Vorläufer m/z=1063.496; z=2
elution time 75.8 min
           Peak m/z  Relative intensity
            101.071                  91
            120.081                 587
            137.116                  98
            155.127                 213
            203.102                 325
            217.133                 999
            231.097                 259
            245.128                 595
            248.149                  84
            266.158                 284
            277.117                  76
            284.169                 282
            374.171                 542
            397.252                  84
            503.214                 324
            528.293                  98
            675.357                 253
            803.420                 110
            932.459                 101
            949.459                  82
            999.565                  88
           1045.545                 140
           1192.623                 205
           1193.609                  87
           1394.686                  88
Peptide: TEPFEENSFLEQFMIEK[+8.0142]
Reliability: 99%
Modifications: a heavy SILAC label on K17
Chemical formula: C90[13C]6H140N18[15N]2O32S
Monoisotopic mass: 2124.9805 Da
Explained intensity: 93%
Bonds covered: 10 of 16
Species: Homo sapiens
Precursor neutral mass: 2124.977 Da
Order taken from the database: T1-E2, P3-S8
Ions assigned:
m/z 155.127: y1
m/z 284.169: y2
m/z 397.252: y3
m/z 528.293: y4
m/z 675.357: y5
m/z 803.420: y6
m/z 932.459: y7
m/z 1045.545: y8
m/z 1192.623: y9
m/z 231.097: b2
m/z 137.116: y1-H2O
m/z 266.158: y2-H2O
m/z 203.102: a2
m/z 217.133: int(PF-CO)
m/z 245.128: int(PF)
m/z 277.117: int(FE)
m/z 374.171: int(EPF)
m/z 503.214: int(EPFE)
m/z 101.071: immonium Q
m/z 120.081: immonium F

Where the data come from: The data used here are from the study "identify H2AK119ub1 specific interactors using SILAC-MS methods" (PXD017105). Species sampled: Homo sapiens. Experimental condition: strain: HEK293T; material: nuclear extract pull-down; extract: mononucleosome pull-down, in-gel digest; bait: H2AK119ub1 mononucleosome and unmodified H2A mononucleosome mixed. The digestion used trypsin. Which instrument and fragmentation? Q Exactive and HCD.